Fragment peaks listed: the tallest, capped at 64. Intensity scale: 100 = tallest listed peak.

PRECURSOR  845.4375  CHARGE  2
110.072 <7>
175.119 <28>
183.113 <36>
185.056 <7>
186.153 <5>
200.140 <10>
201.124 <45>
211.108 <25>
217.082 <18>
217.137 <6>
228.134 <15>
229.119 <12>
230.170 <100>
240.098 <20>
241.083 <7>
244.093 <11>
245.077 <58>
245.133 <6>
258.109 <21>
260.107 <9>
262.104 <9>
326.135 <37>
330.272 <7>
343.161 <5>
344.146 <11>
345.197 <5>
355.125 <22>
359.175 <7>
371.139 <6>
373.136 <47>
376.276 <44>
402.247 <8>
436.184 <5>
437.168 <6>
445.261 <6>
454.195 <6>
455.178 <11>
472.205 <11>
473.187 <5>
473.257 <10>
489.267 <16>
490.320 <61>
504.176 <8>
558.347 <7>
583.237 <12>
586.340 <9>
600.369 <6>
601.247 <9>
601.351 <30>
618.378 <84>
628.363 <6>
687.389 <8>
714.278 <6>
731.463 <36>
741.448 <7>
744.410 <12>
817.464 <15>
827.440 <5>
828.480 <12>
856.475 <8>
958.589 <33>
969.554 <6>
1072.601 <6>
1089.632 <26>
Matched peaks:
200.140  LN-CO internal
201.124  a2
211.108  b2-H2O
217.082  DE-CO internal
217.137  ML-CO internal
228.134  LN internal
229.119  b2
230.170  intact tag
240.098  EQ-H2O internal
245.077  DE internal
245.133  ML internal
258.109  EQ internal
260.107  QM internal
326.135  b3-H2O
344.146  b3
355.125  DEQ-H2O internal
359.175  MLN internal
373.136  DEQ internal
376.276  y1
455.178  b4-H2O
472.205  VDEQ internal
473.187  b4
490.320  y2
504.176  DEQM internal
583.237  b5-H2O
600.369  y3-H2O
601.247  b5
601.351  y3-NH3
618.378  y3
714.278  b6-H2O
731.463  y4
828.480  y5-NH3
958.589  y6
1072.601  y7-NH3
1089.632  y7
Peptide: EVDEQMLNIQNK[TMT6plex], secure
Modified residues: a TMT 6/10/11-plex tag on K12
Elemental formula: C68[13C]4H121N18[15N]O25S
Calculated mass: 1688.8606 Da
Error: -0.1 ppm
Explained intensity: 76%
Bond coverage: 9 of 11
Precursor neutral mass: 1688.860 Da
Order taken from the database: E1-V2, L7-N8

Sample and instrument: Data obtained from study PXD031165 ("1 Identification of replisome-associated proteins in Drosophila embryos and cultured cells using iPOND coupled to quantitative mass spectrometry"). Species sampled: Drosophila melanogaster. Experimental condition: extract: iPOND streptavidin pull-down of EdU-labelled nascent chromatin; multiplexed conditions: EdU pulse and thymidine chase replicates. Enzyme used for proteolysis: trypsin. Fragment ions were generated by HCD.